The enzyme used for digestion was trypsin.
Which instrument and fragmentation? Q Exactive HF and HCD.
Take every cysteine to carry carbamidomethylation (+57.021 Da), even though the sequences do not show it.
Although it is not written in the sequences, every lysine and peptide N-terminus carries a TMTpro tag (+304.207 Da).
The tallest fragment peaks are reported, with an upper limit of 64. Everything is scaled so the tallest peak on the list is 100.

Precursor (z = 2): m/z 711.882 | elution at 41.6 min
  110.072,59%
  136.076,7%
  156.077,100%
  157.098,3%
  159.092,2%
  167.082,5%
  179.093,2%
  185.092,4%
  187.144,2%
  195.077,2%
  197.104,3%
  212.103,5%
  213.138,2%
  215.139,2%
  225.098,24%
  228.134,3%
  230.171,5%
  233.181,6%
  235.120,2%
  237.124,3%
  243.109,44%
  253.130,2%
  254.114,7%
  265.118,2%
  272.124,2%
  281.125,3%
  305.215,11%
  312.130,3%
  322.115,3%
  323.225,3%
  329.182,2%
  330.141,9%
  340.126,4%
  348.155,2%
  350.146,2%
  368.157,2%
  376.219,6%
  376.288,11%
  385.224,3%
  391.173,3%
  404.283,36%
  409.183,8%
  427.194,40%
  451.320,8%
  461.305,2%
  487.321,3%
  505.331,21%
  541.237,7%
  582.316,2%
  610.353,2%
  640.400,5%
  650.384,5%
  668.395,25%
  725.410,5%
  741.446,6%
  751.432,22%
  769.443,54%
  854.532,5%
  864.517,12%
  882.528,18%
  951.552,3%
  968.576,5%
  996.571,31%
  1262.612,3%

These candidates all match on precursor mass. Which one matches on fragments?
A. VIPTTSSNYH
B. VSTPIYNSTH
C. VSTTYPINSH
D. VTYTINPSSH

Pick D, VTYTINPSSH. Number of matched b and y ions: 2 for A, 2 for B, 3 for C and 11 for D.

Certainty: secure, 99%
Ions assigned:
110.072,immonium H
136.076,immonium Y
156.077,y1
157.098,internal-PS-CO
167.082,internal-PS-H2O
185.092,internal-PS
187.144,internal-TI-CO
212.103,internal-NP
215.139,internal-TI
225.098,y2-H2O
228.134,internal-IN
237.124,internal-TY-CO
243.109,y2
254.114,internal-PSS-H2O
265.118,internal-TY
272.124,internal-PSS
305.215,tag ion
312.130,y3-H2O
329.182,internal-TIN
330.141,y3
376.288,a1
404.283,b1
409.183,y4-H2O
427.194,y4
487.321,b2-H2O
505.331,b2
541.237,y5
640.400,a3
650.384,b3-H2O
668.395,b3
741.446,a4
751.432,b4-H2O
769.443,b4
854.532,a5
864.517,b5-H2O
882.528,b5
968.576,a6
996.571,b6